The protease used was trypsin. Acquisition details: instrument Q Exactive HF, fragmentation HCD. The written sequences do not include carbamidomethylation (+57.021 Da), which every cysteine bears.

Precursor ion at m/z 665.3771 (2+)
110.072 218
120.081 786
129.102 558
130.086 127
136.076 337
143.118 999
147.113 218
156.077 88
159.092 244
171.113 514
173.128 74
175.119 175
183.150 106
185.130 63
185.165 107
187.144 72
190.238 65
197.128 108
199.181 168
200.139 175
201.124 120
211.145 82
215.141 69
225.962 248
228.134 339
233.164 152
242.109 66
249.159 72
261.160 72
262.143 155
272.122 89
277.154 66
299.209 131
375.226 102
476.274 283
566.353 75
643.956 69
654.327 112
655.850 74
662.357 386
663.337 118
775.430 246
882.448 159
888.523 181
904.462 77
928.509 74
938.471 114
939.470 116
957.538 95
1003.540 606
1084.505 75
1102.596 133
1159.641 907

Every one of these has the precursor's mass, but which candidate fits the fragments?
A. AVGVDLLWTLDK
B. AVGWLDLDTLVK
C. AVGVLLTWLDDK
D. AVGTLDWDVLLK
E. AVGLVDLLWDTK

It is A, AVGVDLLWTLDK.

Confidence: very strong
Peak identities:
129.102 → y1-H2O
130.086 → y1-NH3
143.118 → a2
147.113 → y1
159.092 → Imm-W
171.113 → b2
187.144 → internal-TL-CO
197.128 → internal-TL-H2O
200.139 → a3
215.141 → internal-TL
228.134 → b3
262.143 → y2
375.226 → y3
476.274 → y4
662.357 → y5
775.430 → y6
888.523 → y7
1003.540 → y8
1102.596 → y9
1159.641 → y10